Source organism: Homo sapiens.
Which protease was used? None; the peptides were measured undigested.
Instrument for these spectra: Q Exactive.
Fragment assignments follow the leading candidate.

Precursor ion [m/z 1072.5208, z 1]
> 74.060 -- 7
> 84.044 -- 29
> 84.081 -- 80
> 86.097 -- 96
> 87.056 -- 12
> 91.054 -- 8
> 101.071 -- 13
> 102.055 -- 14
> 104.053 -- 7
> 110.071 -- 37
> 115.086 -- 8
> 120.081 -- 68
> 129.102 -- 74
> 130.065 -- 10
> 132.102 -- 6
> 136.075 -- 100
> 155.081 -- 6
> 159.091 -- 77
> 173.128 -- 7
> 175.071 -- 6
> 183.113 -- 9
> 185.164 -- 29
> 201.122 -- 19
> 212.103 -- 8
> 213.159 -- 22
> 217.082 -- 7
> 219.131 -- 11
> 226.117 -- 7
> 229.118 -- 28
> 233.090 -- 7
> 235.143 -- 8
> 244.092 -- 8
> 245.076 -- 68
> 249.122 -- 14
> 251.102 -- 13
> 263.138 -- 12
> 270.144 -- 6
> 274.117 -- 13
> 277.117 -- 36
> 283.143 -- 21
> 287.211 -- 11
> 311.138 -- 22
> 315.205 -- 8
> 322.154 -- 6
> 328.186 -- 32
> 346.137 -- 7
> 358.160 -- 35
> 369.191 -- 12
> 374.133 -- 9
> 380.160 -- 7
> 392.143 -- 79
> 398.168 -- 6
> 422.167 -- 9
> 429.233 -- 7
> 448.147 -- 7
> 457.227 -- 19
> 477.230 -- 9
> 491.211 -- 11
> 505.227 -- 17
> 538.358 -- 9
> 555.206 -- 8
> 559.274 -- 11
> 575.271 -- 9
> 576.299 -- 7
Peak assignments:
84.044 imm E-H2O
86.097 imm L/I
102.055 imm E
120.081 imm F
132.102 y1
136.075 imm Y
185.164 a2
201.122 y2-H2O
213.159 b2
219.131 y2
328.186 b3
358.160 internal LDE
374.133 internal DEF-H2O
380.160 internal FYS-H2O
392.143 internal DEF
398.168 internal FYS
429.233 a4
457.227 b4
505.227 internal LDEF
555.206 internal DEFY
Top hit: VLDEFYSSL
Reliability: 0.98
Other candidates: none found
Modifications: none | Calculated monoisotopic mass: 1071.5124 Da | Precursor error: +1.0 ppm | Matched intensity: 45% | Backbone bonds with an ion: 5 of 8 | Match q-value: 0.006 | Order not shown by the fragments: V1-L2, F5-S7